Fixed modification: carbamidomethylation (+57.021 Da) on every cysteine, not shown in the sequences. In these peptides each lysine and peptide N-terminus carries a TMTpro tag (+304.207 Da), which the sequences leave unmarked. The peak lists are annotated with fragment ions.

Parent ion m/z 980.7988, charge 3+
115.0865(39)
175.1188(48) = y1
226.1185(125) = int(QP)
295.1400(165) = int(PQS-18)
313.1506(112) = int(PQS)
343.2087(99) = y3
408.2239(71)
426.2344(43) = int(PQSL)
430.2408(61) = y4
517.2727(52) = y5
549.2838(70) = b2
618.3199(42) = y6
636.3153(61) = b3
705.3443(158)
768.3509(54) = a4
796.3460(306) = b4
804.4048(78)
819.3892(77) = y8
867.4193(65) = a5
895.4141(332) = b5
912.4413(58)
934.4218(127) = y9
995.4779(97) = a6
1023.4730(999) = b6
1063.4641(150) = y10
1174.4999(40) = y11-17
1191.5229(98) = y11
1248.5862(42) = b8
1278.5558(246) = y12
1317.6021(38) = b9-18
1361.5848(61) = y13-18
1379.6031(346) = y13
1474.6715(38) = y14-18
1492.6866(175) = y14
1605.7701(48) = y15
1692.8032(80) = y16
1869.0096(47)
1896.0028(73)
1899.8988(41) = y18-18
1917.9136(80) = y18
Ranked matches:
#1 EDSCVQPQSLLTSQEN[Deamidated]NSTSSPAR, 0.80
#2 EDSCVQPQSLLTSQENN[Deamidated]STSSPAR, 0.20

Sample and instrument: Origin (species): Rattus norvegicus. Sample details: material: hippocampus; time: aged (70 weeks old at start); tmt mix: ethanol gavage and water gavage rats; fraction: 10. Digestion: trypsin. Recorded on Q Exactive HF.